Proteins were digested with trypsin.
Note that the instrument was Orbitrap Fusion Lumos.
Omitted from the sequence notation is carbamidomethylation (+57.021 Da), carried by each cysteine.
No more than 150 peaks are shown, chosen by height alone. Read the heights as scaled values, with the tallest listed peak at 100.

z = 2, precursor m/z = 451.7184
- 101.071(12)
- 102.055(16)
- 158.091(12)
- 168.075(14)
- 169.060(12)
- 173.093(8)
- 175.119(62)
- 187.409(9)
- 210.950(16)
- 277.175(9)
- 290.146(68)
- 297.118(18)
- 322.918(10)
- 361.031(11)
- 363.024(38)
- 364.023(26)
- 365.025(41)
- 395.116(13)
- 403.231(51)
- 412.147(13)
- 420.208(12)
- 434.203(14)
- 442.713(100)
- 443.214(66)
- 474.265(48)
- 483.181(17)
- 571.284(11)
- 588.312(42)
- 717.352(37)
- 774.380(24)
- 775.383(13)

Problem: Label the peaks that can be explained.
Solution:
175.119: y1
290.146: y2
403.231: y3
474.265: y4
588.312: y5
717.352: y6
774.380: y7
571.284: y5-NH3
168.075: b2-H2O
169.060: b2-NH3
297.118: b3-H2O
412.147: b4-NH3
483.181: b5-NH3
101.071: a1
158.091: a2
442.713: precursor-H2O^2
102.055: imm(E)
443.214: precursor-H2O^2 isotope
775.383: y7 isotope

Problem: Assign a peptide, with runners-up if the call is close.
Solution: QGENAIDR [99%]

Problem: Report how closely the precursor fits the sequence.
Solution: Expected m/z 451.7200; deviation -3.4 ppm.

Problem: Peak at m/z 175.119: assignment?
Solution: At m/z 175.119 the ion is y1, which denotes the last residue (R), charge 1+.

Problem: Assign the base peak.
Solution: The signal at m/z 442.713 corresponds to precursor-H2O^2, namely the whole peptide after loss of water.

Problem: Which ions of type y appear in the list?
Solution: y1, y2, y3, y4, y5, y6 and y7.